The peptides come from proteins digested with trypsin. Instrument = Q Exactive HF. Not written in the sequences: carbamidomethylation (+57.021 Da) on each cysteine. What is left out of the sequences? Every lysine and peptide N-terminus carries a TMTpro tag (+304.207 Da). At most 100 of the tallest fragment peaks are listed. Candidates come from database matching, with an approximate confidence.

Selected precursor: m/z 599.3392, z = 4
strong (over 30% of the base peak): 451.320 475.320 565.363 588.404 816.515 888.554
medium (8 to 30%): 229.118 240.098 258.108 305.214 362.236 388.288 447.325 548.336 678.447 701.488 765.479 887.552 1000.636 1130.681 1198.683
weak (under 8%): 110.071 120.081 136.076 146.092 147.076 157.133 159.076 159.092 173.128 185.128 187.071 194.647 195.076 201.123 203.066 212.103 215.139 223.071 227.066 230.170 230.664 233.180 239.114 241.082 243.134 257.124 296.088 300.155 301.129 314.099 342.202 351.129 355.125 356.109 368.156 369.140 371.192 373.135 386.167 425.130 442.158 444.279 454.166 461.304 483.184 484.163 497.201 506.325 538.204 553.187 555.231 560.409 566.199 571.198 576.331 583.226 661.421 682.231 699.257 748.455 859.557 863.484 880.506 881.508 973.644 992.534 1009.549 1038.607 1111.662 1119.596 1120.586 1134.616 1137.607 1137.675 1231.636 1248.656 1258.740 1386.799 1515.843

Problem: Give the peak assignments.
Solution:
- b3, 588.404
- y2, 565.363
- b2, 475.320
- b5, 816.515
- y1, 451.320
- b4, 701.488
- b7, 1000.636
- b6, 887.552
- internal-EQ-H2O, 240.098
- whole tag, 305.214
- internal-LD, 229.118
- b1, 362.236
- y2-NH3, 548.336
- y3, 678.447
- a2, 447.325
- y4, 765.479
- internal-EQ, 258.108
- y6, 1009.549
- internal-EQQ-H2O, 368.156
- internal-ILD, 342.202
- internal-LDA, 300.155
- internal-QQ, 257.124
- a3, 560.409
- internal-SI-CO, 173.128
- y5, 880.506
- internal-LE, 243.134
- internal-QED, 373.135
- internal-EQQ, 386.167
- internal-QED-H2O, 355.125
- b8-H2O, 1111.662
- y7, 1137.607
- y7-NH3, 1120.586
- internal-DA, 187.071
- internal-LEQ, 371.192
- internal-AL-CO, 157.133
- y5-NH3, 863.484
- a6, 859.557
- y7-H2O, 1119.596
- internal-DA-CO, 159.076
- internal-SI, 201.123
- internal-AL, 185.128
- internal-LE-CO, 215.139
- y3-NH3, 661.421
- internal-DS, 203.066
- y4-NH3, 748.455

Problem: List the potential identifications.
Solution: GIILDALEQQEDSINK, probability 0.99